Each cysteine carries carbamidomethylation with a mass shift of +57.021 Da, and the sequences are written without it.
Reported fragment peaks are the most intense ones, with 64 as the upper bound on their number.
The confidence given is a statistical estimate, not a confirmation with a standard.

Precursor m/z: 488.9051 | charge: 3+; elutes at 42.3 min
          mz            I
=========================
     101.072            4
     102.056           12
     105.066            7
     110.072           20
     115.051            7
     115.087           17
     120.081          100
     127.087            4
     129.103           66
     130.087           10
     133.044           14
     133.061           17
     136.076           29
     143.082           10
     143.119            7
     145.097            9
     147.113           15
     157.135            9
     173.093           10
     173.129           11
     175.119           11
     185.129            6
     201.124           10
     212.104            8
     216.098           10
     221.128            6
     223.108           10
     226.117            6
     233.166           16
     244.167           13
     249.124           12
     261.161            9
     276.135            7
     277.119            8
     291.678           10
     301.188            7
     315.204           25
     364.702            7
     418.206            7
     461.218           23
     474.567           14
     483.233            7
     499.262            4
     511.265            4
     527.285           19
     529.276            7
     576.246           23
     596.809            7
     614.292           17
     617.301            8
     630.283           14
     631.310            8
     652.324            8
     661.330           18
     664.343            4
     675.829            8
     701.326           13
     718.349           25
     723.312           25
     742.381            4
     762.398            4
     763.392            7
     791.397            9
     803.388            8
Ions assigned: 102.06 (Imm-E); 115.05 (b_1); 120.08 (Imm-F); 129.10 (y_1-18); 130.09 (y_1-17); 133.04 (Imm-C(cam)); 147.11 (y_1); 244.17 (y_2); 301.19 (y_3); 461.22 (y_4); 499.26 (b_4); 529.28 (int REDK); 576.25 (y_5); 614.29 (b_5); 675.83 (y_11^2); 723.31 (y_6); 742.38 (b_6)
ID: [+43.0058]-AVREDKFDCGPK (85%); something else (15%)
Modifications: carbamylation on the N-terminus | Elemental formula: C61H97N19O21S | Monoisotopic mass: 1463.6827 Da | Matched intensity: 42% | Protein's organism: Nematostella vectensis | Observed mass: 1463.693 Da | Order not shown by the fragments: V2-E4

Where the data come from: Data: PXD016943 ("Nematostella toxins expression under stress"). Taxonomy: Nematostella vectensis. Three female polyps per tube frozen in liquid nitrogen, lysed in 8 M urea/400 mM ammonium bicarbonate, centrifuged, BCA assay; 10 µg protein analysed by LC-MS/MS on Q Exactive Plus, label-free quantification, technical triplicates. Conditions of this sample: material: whole polyps (3 females pooled); strain: North Carolina population; treatment: control (20 °C, normal conditions). The digestion used trypsin. MS2 fragmentation method: HCD.